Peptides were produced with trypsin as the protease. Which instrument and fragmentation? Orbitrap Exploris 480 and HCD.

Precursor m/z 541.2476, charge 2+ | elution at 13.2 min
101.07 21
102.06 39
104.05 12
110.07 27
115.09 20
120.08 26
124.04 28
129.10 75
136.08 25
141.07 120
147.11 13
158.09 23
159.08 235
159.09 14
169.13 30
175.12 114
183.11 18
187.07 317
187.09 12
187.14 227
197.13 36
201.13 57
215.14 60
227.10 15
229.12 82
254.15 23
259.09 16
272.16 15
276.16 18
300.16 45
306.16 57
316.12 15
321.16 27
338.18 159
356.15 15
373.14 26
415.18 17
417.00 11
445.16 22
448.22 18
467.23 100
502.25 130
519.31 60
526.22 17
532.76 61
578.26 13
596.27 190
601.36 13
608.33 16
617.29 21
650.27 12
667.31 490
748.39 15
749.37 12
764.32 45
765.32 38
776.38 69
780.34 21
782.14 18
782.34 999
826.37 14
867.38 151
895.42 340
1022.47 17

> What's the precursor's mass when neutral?
Neutral mass = 2 × (m/z − 1.00728) = 1080.481 Da.

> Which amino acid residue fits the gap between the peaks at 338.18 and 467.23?
Gap of 129.05 observed, consistent with residue mass 129.04 for glutamate (E).

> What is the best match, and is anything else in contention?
{"GEIDAEEYR": "99%"}

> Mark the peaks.
- 175.12: y1
- 338.18: y2
- 467.23: y3
- 596.27: y4
- 667.31: y5
- 782.34: y6
- 895.42: y7
- 448.22: y7 2+
- 187.07: b2
- 300.16: b3
- 415.18: b4
- 158.09: y1-NH3
- 321.16: y2-NH3
- 578.26: y4-H2O
- 764.32: y6-H2O
- 765.32: y6-NH3
- 159.08: a2
- 272.16: a3
- 201.13: ID-CO internal
- 229.12: ID internal
- 259.09: EE internal
- 316.12: DAE internal
- 445.16: DAEE internal
- 102.06: Imm-E
- 136.08: Imm-Y

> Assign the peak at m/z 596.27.
Assignment for m/z 596.27: y4, i.e. the last 4 residues (EEYR), charge 1+.

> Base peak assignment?
You are looking at y6 at m/z 782.34, which corresponds to the last 6 residues (DAEEYR), charge 1+.